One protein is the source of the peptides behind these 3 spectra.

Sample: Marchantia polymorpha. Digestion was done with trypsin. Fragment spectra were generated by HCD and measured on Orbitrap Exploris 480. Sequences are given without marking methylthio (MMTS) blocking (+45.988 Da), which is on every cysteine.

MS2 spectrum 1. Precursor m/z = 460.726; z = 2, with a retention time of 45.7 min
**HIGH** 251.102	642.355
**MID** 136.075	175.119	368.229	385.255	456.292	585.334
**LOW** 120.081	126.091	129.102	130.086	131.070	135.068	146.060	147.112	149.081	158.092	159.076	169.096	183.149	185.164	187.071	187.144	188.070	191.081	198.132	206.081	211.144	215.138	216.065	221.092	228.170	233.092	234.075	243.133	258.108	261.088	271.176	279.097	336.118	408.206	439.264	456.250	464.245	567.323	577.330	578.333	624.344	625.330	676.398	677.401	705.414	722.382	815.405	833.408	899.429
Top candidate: DYGEAPIR - 99%
Explained peaks:
175.12,y1+
385.26,y3+
456.29,y4+
585.33,y5+
642.36,y6+
279.10,b2+
336.12,b3+
158.09,y1-NH3+
271.18,y2-NH3+
368.23,y3-NH3+
439.26,y4-NH3+
567.32,y5-H2O+
624.34,y6-H2O+
625.33,y6-NH3+
261.09,b2-H2O+
251.10,a2+
159.08,int GE-CO
169.10,int AP
183.15,int PI-CO
187.07,int GE
211.14,int PI
221.09,int YG
258.11,int GEA
136.08,immonium Y

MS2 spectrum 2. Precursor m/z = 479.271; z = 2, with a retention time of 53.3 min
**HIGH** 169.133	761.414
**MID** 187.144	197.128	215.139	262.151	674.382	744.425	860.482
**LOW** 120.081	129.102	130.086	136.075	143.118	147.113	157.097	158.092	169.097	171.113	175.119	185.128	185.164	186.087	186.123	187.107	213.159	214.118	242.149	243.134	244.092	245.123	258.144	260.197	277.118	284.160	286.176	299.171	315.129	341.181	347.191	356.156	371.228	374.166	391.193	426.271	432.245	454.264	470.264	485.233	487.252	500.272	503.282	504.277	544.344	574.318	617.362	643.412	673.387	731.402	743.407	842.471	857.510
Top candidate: PVSGLLESR - 99%
Explained peaks:
175.12,y1+
262.15,y2+
391.19,y3+
504.28,y4+
617.36,y5+
674.38,y6+
761.41,y7+
860.48,y8+
197.13,b2+
284.16,b3+
341.18,b4+
454.26,b5+
158.09,y1-NH3+
245.12,y2-NH3+
374.17,y3-NH3+
487.25,y4-NH3+
743.41,y7-H2O+
842.47,y8-H2O+
169.13,a2+
426.27,a5+
470.26,precursor-H2O++
143.12,int GL-CO
169.10,int VS-H2O
171.11,int GL
187.11,int VS
215.14,int LE-CO
243.13,int LE
258.14,int SGL
371.23,int SGLL

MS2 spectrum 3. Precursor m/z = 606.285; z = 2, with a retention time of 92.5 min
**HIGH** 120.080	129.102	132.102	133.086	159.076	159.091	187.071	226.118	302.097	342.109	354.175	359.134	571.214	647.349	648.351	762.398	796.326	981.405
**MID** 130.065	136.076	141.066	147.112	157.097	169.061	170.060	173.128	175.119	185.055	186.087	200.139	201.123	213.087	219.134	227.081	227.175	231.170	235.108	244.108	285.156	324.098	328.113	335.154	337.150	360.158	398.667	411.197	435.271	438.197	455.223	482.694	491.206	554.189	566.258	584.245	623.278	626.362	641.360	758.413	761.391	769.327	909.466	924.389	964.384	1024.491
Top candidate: WGDPDPQQGVL - 99%
Explained peaks:
132.10,y1+
231.17,y2+
641.36,y6+
244.11,b2+
359.13,b3+
571.21,b5+
796.33,b7+
924.39,b8+
981.41,b9+
964.38,b9-NH3+
285.16,int QGV
328.11,int DPD
354.18,int PQQ
411.20,int PQQG
438.20,int PDPQ
566.26,int PDPQQ
623.28,int PDPQQG
159.09,immonium W

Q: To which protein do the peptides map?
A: WD repeat-containing protein 74 (AXG93_1842s1160, A0A176WGD3).

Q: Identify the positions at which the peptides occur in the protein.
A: WGDPDPQQGVL (61-71), PVSGLLESR (97-105), DYGEAPIR (270-277).

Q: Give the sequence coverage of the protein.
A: The protein has 482 residues and they cover 28 of them (6%).